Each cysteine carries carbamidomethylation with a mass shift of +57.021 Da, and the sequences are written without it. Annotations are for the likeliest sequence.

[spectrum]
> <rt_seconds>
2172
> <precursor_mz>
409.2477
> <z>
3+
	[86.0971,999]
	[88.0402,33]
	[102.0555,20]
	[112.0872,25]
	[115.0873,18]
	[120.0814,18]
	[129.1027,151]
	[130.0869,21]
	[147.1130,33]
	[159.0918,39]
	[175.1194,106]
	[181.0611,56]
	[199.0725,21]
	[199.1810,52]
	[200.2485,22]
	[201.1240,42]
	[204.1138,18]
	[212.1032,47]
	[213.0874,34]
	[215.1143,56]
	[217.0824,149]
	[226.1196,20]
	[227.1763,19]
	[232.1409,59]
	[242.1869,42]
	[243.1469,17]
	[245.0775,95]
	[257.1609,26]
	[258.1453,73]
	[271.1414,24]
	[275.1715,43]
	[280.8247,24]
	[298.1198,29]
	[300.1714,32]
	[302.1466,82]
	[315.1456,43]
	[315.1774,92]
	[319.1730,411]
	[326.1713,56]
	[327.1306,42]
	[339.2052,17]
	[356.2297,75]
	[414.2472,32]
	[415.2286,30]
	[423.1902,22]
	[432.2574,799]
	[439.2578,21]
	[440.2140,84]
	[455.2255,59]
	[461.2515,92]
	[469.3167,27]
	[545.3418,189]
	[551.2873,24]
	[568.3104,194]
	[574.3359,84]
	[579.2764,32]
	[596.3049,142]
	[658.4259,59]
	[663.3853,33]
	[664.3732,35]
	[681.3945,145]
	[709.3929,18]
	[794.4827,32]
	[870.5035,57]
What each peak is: 175.12 = y1; 232.14 = y2; 319.17 = y3; 432.26 = y4; 545.34 = y5; 658.43 = y6; 870.50 = y8; 242.19 = b2; 356.23 = b3; 568.31 = b5; 681.39 = b6; 794.48 = b7; 215.11 = y2-NH3; 302.15 = y3-NH3; 414.25 = y4-H2O; 415.23 = y4-NH3; 339.21 = b3-NH3; 551.29 = b5-NH3; 663.39 = b6-H2O; 664.37 = b6-NH3; 199.18 = internal LI-CO; 201.12 = internal IS; 212.10 = internal NP; 213.09 = internal PD; 227.18 = internal LI; 243.15 = internal KN; 258.15 = internal ISG; 326.17 = internal PDL; 327.13 = internal NPD; 439.26 = internal PDLI; 440.21 = internal NPDL; 455.23 = internal KNPD; 86.10 = Imm-L/I; 88.04 = Imm-D; 112.09 = Imm-R-NH3
Best match: IKNPDLIISGR
Match probability: 98%
PTMs: none
Elemental formula: C54H96N16O16
Mass error: +1.8 ppm
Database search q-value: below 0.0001
Source protein: Hsp70 family protein (FUT82_10925, A0A0B7GT10)
Protein positions: 344-354
Residues whose order the peaks leave open: I1-K2, P4-D5

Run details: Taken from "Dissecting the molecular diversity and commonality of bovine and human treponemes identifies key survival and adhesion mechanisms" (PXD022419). The sample: organism: Treponema phagedenis; material: cell pellet. The enzyme used for digestion was trypsin. Data acquired on Q Exactive.